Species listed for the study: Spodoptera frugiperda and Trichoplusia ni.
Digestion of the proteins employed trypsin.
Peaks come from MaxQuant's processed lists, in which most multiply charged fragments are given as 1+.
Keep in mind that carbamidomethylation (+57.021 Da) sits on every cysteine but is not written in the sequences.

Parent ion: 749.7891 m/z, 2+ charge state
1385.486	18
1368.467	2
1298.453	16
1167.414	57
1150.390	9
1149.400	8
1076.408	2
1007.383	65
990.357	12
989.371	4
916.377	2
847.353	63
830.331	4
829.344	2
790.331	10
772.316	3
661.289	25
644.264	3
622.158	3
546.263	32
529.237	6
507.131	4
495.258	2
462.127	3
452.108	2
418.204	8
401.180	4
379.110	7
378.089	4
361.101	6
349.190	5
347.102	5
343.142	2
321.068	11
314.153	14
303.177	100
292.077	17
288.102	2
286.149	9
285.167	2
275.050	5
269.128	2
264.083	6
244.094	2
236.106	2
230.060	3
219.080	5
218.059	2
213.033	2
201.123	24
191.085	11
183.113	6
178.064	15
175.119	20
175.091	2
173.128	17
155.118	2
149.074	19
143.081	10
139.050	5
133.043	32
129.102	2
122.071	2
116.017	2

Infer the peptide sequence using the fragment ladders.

Charge 2+ and m/z 749.7891 put the neutral mass of the precursor at 1497.564 Da.

y fragments, read from the C-terminus, starting with one water and one proton (19.018):
y1 175.119: +156.101 = R
y2 303.177: +128.058 = Q
y3 418.204: +115.027 = D
y4 546.263: +128.059 = Q
y5 661.289: +115.026 = D
y6 790.331: +129.042 = E
y7 847.353: +57.022 = G
y8 1007.383: +160.030 = C(+57.02)
y9 1167.414: +160.031 = C(+57.02)
y10 1298.453: +131.039 = M
y11 1385.486: +87.033 = S
Final y -> MH+: 113.08 = L/I

matched_peptide = ISMCCGEDQDQR; calculated_mass = 1497.565 Da. The steps do not tell L from I, so the letters chosen there are not shown by the ladders.

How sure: near certain, 99%
Ions assigned: 133.043: Imm-C(cam); 173.128: a2; 175.119: y1; 183.113: b2-H2O; 191.085: internal SM-CO; 201.123: b2; 218.059: internal CG; 219.080: internal SM; 244.094: internal DQ; 264.083: internal MC-CO; 285.167: y2-H2O; 286.149: y2-NH3; 292.077: internal MC; 303.177: y2; 314.153: b3-H2O; 321.068: internal CC; 347.102: internal CGE; 361.101: internal SMC-H2O; 378.089: internal CCG; 379.110: internal SMC; 401.180: y3-NH3; 418.204: y3; 452.108: internal MCC; 462.127: internal CGED; 507.131: internal CCGE; 529.237: y4-NH3; 546.263: y4; 644.264: y5-NH3; 661.289: y5; 772.316: y6-H2O; 790.331: y6; 829.344: y7-H2O; 830.331: y7-NH3; 847.353: y7; 989.371: y8-H2O; 990.357: y8-NH3; 1007.383: y8; 1149.400: y9-H2O; 1150.390: y9-NH3; 1167.414: y9; 1298.453: y10; 1368.467: y11-NH3; 1385.486: y11